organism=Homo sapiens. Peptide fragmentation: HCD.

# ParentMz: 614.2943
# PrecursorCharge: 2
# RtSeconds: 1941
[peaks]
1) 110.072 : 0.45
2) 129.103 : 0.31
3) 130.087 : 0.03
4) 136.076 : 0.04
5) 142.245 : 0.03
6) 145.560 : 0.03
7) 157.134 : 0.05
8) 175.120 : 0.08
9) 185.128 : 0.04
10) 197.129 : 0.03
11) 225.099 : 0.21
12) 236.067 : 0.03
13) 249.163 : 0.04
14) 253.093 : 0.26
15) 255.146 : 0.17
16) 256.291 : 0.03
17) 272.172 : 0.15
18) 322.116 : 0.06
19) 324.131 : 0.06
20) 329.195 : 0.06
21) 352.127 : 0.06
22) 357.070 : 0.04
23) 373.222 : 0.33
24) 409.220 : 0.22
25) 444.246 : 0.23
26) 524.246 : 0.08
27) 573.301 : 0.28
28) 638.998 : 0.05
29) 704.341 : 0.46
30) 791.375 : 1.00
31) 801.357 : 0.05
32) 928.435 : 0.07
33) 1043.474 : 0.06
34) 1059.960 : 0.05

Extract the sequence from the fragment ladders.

For precursor m/z 614.2943 and charge 2+: neutral mass 1226.574 Da.

y ladder from the C-terminus, baseline water + proton = 19.018:
y1 175.120: +156.102 = R
y2 272.172: +97.052 = P
y3 373.222: +101.050 = T
y5 573.301: +200.079 = perhaps A + E (order unknown)
y6 704.341: +131.040 = M
y7 791.375: +87.034 = S
y8 928.435: +137.060 = H
Beyond the last y ion, up to the whole peptide (MH+): 299.15 = perhaps L/I + W (order unknown)

b series, read from the N-terminus, starting from a proton (1.007):
b2 185.128: +184.121 = perhaps A + L/I (order unknown)
b ion 524.246: +339.118 = an unresolved gap

Given the precursor mass, the b ion at 185.128 and the y ion at 928.435 break bonds that are 115.03 apart: D

Reading, N- to C-terminus: (184.121 Da)DHSM(200.079 Da)TPR (unresolved stretches are given as masses).

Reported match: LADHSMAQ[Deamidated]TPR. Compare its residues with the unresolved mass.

- LA: calculated 184.121, observed 184.121
- AQ[Deamidated]: calculated 200.080, observed 200.079
The peptide's calculated mass is 1226.571 Da.

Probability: 0.99
Assignments:
175.120: y_1 +R
272.172: y_2 +P
373.222: y_3 +T
573.301: y_5 +AQ[Deamidated]
704.341: y_6 +M
791.375: y_7 +S
928.435: y_8 +H
185.128: b_2 +LA
524.246: b_5 +DHS
255.146: y_2-NH3
157.134: a_2
225.099: HS internal
253.093: DH internal
324.131: ADH internal
110.072: imm. H